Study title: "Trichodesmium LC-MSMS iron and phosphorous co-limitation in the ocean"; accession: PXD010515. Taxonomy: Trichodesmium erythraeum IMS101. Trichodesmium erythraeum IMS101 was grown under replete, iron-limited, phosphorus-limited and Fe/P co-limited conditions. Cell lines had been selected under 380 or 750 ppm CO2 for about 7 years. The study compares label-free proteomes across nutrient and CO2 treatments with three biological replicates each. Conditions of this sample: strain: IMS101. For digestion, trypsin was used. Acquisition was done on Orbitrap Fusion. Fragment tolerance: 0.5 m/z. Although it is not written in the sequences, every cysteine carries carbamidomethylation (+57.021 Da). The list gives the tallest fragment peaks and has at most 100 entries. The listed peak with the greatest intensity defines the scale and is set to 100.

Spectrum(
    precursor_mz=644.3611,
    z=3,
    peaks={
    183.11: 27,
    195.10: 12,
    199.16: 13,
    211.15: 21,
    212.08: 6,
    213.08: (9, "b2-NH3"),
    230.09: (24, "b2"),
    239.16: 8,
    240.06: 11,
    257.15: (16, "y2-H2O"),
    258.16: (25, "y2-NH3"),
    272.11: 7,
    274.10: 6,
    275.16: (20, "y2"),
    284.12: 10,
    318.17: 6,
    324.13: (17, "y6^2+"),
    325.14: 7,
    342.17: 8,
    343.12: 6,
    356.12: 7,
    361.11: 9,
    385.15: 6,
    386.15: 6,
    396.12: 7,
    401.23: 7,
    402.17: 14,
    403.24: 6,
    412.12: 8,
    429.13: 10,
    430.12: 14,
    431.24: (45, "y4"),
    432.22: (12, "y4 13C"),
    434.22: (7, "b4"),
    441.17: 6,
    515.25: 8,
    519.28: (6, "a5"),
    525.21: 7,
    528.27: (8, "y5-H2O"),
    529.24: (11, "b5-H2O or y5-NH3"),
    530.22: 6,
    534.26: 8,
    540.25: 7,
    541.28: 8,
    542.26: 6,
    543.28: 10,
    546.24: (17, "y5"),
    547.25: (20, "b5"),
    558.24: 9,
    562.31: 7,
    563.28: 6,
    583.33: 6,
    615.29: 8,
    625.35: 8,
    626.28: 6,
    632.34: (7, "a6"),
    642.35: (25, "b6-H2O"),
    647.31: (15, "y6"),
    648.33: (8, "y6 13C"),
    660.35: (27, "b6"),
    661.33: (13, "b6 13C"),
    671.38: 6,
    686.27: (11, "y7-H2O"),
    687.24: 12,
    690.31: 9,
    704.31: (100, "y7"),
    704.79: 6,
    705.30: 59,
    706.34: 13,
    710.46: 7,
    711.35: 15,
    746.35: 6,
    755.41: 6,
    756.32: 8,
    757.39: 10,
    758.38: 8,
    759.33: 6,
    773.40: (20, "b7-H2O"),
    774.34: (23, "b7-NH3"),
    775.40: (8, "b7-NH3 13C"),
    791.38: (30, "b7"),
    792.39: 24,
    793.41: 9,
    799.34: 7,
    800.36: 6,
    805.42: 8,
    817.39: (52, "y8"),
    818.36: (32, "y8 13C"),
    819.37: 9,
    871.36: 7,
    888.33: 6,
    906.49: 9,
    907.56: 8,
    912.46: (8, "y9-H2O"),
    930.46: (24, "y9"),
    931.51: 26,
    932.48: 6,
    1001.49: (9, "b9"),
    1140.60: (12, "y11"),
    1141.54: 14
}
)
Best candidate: TQFGLLMPILLGTDGVQK
Certainty: high
Modified residues: none
Calculated mass: 1930.0598 Da
Precursor mass error: +0.9 ppm
Explained intensity: 50%
Bond coverage: 12 of 17
Taxon: Trichodesmium erythraeum